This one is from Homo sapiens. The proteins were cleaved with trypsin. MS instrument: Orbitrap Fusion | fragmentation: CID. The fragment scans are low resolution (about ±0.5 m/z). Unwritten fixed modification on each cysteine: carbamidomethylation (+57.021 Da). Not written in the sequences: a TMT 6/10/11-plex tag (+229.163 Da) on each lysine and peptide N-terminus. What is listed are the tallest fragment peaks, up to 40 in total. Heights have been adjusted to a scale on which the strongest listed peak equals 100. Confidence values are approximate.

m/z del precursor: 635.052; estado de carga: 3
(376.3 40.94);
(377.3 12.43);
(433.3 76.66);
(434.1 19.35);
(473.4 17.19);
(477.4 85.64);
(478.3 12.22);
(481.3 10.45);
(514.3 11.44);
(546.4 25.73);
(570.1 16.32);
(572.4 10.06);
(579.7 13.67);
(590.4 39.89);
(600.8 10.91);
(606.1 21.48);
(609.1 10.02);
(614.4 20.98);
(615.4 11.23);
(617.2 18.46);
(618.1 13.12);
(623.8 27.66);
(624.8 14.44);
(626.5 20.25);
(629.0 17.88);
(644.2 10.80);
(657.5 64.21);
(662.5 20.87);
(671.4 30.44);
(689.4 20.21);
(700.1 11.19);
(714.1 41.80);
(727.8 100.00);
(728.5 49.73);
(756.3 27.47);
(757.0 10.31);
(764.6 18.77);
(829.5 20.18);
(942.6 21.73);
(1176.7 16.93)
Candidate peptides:
- QLTLSGIYAHITK: 99%
PTMs: only the fixed ones | Elemental formula: C82[13C]8H149N19[15N]2O23 | Monoisotopic mass: 1902.1344 Da | Share of listed intensity explained: 40% | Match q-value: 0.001 | Protein match: Forkhead box protein K1 (FOXK1, P85037) | Order not shown by the fragments: Q1-T3, L4-G6, Y8-A9
Peak assignments: 376.3 y1, 377.3 y1 isotope, 477.4 y2, 478.3 y2 isotope, 481.3 y6^2, 572.4 b3, 590.4 y3, 629.0 precursor-H2O^3, 657.5 b10^2, 714.1 b11^2, 764.6 b12^2 or y12-H2O^2, 829.5 b6, 942.6 b7, 1176.7 b9